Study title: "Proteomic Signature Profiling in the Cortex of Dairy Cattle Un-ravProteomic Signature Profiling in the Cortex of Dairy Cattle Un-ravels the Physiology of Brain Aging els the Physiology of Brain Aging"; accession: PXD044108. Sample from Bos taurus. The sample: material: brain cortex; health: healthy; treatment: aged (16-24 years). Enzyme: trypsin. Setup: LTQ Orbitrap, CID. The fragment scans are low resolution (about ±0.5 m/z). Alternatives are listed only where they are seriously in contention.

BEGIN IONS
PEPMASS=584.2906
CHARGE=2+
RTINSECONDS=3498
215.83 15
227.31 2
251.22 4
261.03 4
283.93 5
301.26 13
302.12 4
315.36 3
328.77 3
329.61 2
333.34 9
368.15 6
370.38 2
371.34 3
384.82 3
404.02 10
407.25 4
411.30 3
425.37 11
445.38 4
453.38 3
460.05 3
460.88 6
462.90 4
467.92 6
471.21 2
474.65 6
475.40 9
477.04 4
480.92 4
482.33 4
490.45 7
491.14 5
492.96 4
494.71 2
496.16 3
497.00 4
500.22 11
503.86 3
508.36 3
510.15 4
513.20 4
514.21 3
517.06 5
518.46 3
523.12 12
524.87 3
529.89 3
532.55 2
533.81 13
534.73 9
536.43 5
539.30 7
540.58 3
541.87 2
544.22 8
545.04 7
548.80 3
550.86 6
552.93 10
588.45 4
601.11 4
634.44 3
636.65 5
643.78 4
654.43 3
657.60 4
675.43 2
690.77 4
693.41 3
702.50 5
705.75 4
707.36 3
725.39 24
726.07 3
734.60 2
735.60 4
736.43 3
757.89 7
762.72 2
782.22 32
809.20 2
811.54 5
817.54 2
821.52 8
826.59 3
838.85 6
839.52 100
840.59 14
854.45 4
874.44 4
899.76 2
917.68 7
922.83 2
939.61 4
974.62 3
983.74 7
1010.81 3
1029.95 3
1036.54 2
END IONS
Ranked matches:
1) TGGIGGYSAAGTR, probability 99%
Modified residues: none; Molecular formula: C48H78N16O18; Theoretical neutral mass: 1166.5680 Da; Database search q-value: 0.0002; Observed mass: 1166.567 Da
Assignments: 333.34 y3; 404.02 y4; 475.40 y5; 725.39 y7; 782.22 y8; 839.52 y9; 533.81 y12++; 215.83 b3; 693.41 b8; 707.36 y7-H2O; 821.52 y9-H2O; 368.15 b5-H2O; 425.37 b6-H2O; 675.43 b8-H2O; 874.44 b11-H2O; 301.26 a4; 840.59 y9 M+1